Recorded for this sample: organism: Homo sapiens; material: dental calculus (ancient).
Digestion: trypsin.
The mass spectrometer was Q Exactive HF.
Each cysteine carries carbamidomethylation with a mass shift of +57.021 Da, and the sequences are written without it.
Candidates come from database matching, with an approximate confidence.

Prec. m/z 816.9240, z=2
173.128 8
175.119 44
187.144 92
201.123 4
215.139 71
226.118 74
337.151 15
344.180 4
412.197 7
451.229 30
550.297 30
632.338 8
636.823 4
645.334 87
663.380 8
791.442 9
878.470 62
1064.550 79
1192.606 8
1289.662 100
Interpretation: TLEPQWSQIVFER
Assignment confidence: confident
Calculated monoisotopic mass: 1631.8308 Da; Share of listed intensity explained: 95%; Backbone bonds with an ion: 10 of 12; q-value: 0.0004; Observed mass: 1631.833 Da
Interpreted peaks: 175.119: y1+, 187.144: a2+, 215.139: b2+, 226.118: internal PQ, 344.180: b3+, 412.197: internal PQW, 451.229: y3+, 550.297: y4+, 636.823: y10-NH3++, 645.334: y10++, 663.380: y5+, 791.442: y6+, 878.470: y7+, 1064.550: y8+, 1192.606: y9+, 1289.662: y10+